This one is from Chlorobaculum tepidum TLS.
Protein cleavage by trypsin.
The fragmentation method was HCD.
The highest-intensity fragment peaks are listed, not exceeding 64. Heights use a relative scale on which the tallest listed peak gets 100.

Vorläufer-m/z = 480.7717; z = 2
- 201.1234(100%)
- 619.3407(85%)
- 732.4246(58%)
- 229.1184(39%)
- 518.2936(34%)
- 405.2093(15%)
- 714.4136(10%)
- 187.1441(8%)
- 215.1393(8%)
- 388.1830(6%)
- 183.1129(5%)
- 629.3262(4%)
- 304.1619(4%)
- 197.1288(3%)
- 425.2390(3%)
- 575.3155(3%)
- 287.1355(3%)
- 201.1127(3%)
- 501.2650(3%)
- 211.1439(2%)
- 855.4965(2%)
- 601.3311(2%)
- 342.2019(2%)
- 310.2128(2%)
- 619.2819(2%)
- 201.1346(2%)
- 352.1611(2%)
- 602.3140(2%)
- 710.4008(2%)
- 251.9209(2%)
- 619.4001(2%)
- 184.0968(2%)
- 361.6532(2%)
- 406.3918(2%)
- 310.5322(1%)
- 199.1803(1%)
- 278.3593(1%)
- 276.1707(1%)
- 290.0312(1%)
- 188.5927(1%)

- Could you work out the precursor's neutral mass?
  959.529 Da, the result of (m/z minus 1.00728) times 2.

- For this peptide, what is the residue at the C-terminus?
  Arginine, written R.

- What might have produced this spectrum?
  * DLLTLTER: high, 99%

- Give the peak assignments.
  * 201.1234 = a2
* 619.3407 = y5
* 732.4246 = y6
* 229.1184 = b2
* 518.2936 = y4
* 405.2093 = y3
* 714.4136 = y6-18
* 187.1441 = internal LT-28
* 215.1393 = internal LT
* 388.1830 = y3-17
* 304.1619 = y2
* 197.1288 = internal LT-18
* 425.2390 = b4-18
* 287.1355 = y2-17
* 501.2650 = y4-17
* 601.3311 = y5-18
* 342.2019 = b3
* 602.3140 = y5-17